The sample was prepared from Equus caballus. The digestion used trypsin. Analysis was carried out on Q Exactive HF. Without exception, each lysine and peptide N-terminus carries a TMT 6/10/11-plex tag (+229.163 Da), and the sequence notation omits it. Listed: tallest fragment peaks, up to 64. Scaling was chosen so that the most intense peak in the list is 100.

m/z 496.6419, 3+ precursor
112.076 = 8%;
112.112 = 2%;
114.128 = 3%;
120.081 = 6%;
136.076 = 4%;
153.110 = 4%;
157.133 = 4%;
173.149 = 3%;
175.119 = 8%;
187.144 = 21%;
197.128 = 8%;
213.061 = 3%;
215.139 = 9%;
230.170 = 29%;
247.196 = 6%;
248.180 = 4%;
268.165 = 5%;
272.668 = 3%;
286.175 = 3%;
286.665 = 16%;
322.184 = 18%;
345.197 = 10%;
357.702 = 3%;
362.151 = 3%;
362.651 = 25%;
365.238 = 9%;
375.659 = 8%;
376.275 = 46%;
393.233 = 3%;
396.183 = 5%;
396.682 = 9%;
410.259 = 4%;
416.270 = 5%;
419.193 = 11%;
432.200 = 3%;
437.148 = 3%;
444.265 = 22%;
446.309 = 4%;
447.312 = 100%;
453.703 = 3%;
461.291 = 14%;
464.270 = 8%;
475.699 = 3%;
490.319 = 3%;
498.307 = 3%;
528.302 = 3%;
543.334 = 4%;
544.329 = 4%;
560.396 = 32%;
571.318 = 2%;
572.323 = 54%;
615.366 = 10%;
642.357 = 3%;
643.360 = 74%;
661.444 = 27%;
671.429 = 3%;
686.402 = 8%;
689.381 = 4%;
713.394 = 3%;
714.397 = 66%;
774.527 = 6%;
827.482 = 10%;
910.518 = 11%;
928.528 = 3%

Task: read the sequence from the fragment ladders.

The precursor sits at m/z 496.6419 with charge 3+, so the neutral mass is 1486.904 Da.

Reading the y ions from the C-terminus, with water plus a proton (19.018) as the start:
y1 376.275: +357.257 = K(+229.16)
y2 447.312: +71.037 = A
y3 560.396: +113.084 = L/I
y4 661.444: +101.048 = T
y5 774.527: +113.083 = L/I
From the end of the y ladder to the whole peptide (MH+): 713.38 = residues left unassigned

b ladder from the N-terminus, baseline proton = 1.007:
b1 345.197: +344.190 = D with the terminal +229.16
b2 444.265: +99.068 = V
b3 572.323: +128.058 = Q
b4 643.360: +71.037 = A
b5 714.397: +71.037 = A
b6 827.482: +113.085 = L/I
b7 928.528: +101.046 = T
Delta mass, final b ion to full peptide (MH+ minus water): 541.37 = residues left unassigned

For the matched peptide, DVQAALTLAK, the calculated mass is 1486.912 Da. These steps cannot tell L from I.

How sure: 0.99
Peak identities: 187.144 (internal LT-CO); 197.128 (internal LT-H2O); 215.139 (internal LT); 230.170 (cleaved tag); 268.165 (internal ALT-H2O); 286.175 (internal ALT); 345.197 (b1+); 376.275 (y1+); 416.270 (a2+); 444.265 (b2+); 447.312 (y2+); 544.329 (a3+); 560.396 (y3+); 572.323 (b3+); 615.366 (a4+); 643.360 (b4+); 661.444 (y4+); 686.402 (a5+); 714.397 (b5+); 774.527 (y5+); 827.482 (b6+); 910.518 (b7-H2O+); 928.528 (b7+)